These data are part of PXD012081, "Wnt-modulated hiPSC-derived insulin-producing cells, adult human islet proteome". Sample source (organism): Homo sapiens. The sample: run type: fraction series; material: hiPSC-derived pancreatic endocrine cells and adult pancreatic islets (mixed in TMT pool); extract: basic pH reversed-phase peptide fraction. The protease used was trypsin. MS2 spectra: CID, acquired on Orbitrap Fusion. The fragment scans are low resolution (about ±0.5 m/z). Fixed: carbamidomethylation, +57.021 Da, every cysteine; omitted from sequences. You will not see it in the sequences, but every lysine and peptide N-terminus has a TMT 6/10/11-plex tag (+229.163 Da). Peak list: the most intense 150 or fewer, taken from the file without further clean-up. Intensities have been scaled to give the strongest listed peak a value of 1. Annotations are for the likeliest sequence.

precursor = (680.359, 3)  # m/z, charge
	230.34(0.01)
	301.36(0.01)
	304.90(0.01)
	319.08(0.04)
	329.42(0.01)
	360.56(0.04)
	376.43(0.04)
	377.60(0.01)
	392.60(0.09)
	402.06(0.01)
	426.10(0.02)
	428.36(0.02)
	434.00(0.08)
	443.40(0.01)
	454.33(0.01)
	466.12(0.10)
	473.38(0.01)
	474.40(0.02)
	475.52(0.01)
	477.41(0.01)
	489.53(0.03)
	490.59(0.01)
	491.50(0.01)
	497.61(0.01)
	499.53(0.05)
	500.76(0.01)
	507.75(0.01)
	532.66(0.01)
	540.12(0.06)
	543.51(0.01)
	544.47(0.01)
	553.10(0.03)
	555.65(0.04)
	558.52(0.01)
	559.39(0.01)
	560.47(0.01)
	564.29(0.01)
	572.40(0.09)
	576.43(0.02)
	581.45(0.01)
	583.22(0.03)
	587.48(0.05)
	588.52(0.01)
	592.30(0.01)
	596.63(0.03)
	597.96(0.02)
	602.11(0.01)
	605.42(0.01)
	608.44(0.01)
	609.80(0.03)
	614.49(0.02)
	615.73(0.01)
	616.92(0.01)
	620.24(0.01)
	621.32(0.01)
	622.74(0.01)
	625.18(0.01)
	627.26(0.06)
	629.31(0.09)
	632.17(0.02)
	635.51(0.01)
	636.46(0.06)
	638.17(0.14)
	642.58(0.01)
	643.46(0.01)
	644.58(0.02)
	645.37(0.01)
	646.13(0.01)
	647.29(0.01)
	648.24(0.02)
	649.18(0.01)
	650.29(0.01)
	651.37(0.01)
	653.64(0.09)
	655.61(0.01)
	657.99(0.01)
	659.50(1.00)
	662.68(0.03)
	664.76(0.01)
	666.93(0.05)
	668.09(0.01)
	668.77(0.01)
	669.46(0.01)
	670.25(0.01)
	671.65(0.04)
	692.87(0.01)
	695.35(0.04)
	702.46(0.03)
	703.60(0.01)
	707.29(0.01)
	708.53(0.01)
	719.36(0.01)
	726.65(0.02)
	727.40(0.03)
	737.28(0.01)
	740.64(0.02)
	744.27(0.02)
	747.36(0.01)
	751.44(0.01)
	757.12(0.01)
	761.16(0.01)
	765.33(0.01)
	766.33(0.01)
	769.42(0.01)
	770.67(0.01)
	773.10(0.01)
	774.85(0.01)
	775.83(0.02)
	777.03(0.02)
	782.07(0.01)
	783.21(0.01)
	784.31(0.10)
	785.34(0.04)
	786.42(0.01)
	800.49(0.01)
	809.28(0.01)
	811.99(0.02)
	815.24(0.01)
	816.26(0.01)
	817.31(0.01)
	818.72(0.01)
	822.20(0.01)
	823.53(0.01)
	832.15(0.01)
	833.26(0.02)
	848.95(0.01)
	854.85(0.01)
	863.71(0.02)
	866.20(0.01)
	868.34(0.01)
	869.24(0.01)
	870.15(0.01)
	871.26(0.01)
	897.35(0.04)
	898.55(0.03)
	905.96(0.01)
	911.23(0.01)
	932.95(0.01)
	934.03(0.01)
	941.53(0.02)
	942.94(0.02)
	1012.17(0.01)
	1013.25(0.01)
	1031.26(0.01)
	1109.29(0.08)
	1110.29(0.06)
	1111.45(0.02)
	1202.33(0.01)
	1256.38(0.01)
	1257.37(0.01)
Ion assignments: 784.31 = y7, 897.35 = y8, 629.31 = y11++, 702.46 = y12++, 636.46 = b4, 466.12 = b6++, 392.60 = y7++ or b5++, 785.34 = y7 iso1
Plausible peptides:
* VVAHM[Oxidation]M[Oxidation]PDLPNVGLER [firm]
Monoisotopic mass: 2038.0543 Da; Backbone bonds with an ion: 5 of 15; Protein: Elongator complex protein 3 (ELP3, Q9H9T3); Residues: 281-296